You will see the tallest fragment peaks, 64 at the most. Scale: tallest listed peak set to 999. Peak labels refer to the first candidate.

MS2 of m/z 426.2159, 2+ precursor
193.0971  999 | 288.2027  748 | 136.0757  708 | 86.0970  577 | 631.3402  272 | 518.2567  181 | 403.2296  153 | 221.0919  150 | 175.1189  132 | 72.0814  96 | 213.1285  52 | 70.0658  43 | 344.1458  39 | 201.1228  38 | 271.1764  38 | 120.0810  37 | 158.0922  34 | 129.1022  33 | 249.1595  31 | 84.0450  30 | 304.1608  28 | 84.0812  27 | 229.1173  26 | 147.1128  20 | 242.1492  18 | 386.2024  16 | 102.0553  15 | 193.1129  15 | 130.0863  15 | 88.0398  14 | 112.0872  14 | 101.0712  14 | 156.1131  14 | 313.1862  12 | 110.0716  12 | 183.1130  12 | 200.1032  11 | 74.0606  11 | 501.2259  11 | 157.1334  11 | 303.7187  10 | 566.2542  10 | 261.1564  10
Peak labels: y1 = 175.1189, y2 = 288.2027, y3 = 403.2296, y5 = 631.3402, b2 = 221.0919, y1-NH3 = 158.0922, y2-NH3 = 271.1764, y3-NH3 = 386.2024, a2 = 193.0971, internal VE-CO = 201.1228, internal VE = 229.1173, internal VED = 344.1458, immonium V = 72.0814, immonium E-H2O = 84.0450, immonium L/I = 86.0970, immonium D = 88.0398, immonium E = 102.0553, immonium R-NH3 = 112.0872, immonium Y = 136.0757
Sequence: YGVEDIR
Conf.: very likely
Modified residues: none
Chemical formula: C37H58N10O13
Theoretical neutral mass: 850.4185 Da
Precursor mass error: -1.4 ppm
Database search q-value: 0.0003
Organism: Fructobacillus tropaeoli

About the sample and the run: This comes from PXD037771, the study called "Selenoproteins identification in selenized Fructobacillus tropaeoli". The sample under study is from Fructobacillus tropaeoli. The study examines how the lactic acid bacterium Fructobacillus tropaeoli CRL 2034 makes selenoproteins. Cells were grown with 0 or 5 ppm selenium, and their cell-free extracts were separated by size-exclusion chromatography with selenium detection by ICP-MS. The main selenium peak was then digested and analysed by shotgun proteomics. Digested with trypsin. Mass spectrometer: Q Exactive HF. Fragmentation method: HCD.